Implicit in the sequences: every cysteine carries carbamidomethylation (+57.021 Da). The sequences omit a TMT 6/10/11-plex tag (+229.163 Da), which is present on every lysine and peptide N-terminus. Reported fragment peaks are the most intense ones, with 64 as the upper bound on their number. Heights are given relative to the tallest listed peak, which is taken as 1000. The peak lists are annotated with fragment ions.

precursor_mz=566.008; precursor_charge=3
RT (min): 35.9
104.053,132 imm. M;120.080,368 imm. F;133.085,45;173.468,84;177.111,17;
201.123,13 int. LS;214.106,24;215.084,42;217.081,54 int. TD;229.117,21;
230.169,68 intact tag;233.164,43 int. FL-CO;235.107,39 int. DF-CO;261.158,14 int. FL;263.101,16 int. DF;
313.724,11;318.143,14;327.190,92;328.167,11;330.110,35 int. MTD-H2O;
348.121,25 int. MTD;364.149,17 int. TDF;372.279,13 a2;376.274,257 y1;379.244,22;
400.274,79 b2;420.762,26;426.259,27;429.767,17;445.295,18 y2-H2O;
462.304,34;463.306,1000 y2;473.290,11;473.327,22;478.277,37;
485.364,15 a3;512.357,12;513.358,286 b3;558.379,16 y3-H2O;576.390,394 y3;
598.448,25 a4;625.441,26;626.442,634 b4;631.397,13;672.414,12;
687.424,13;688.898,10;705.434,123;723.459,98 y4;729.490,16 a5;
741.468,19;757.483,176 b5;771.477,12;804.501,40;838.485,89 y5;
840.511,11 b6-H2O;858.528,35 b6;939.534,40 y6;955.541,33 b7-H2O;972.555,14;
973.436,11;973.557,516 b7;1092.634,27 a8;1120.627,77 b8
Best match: GLLLMTDFLSK [99%]
Chemical formula: C73[13C]8H136N14[15N]2O20S; Matched intensity: 84%; Cleavages seen: 9 of 10; Source protein: Uncharacterized protein (CTHT_0033990, G0S631); Neutral mass: 1695.002 Da; Residues the ladder does not order: G1-L2

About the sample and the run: Species of origin: Thermochaetoides thermophila. Sample details: strain: CGMCC 3.17990; material: mycelium; medium: CCM medium; time: 3 days growth; temperature: 30, 50 and 55 °C mixed in one TMT set; fraction: 10. Enzyme used for proteolysis: trypsin. The spectra come from Q Exactive Plus, and fragmentation was by HCD.